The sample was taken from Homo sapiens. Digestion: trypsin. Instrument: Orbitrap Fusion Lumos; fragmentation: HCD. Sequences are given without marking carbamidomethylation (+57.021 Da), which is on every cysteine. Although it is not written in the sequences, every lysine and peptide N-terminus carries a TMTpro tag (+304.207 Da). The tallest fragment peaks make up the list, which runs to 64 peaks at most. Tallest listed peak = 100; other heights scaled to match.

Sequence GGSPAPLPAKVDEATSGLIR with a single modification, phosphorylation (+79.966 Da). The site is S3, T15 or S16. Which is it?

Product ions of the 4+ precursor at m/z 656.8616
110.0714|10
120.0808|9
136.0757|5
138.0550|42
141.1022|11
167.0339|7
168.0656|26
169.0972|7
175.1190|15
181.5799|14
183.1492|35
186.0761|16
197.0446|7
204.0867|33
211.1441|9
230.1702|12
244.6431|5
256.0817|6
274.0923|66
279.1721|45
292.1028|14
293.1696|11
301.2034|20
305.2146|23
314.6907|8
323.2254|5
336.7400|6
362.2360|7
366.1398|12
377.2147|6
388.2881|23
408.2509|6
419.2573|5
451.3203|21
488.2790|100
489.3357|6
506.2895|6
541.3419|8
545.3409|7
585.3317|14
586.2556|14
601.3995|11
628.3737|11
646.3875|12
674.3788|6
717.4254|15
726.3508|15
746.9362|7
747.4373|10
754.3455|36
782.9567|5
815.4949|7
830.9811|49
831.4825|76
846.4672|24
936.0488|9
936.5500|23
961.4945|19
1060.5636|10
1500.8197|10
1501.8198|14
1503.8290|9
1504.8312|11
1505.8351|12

The peptide is GGS[Phospho]PAPLPAKVDEATSGLIR; the site is S3. Looking at b_5 at 754.3455, y_13++ at 830.9811 and y_8 at 846.4672, the match is with S3, not with T15. Putting the modification on S3 matches b_5 at 754.3455, y_13++ at 830.9811 and y_8 at 846.4672; putting it on S16 does not.

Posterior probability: 0.99
Interpreted peaks: 175.12 is y_1, 545.34 is y_5, 646.39 is y_6, 717.43 is y_7, 846.47 is y_8, 961.49 is y_9, 1060.56 is y_10, 746.94 is y_11++, 830.98 is y_13++, 936.05 is y_15++, 362.24 is b_1, 419.26 is b_2, 586.26 is b_3, 754.35 is b_5, 628.37 is y_6-H2O, 314.69 is y_6-H2O++, 488.28 is b_3-H3PO4, 585.33 is b_4-H3PO4, 726.35 is a_5, 601.40 is PAK internal, 815.49 is PAKVD internal, 305.21 is whole tag, 747.44 is y_11++ M+1, 831.48 is y_13++ M+1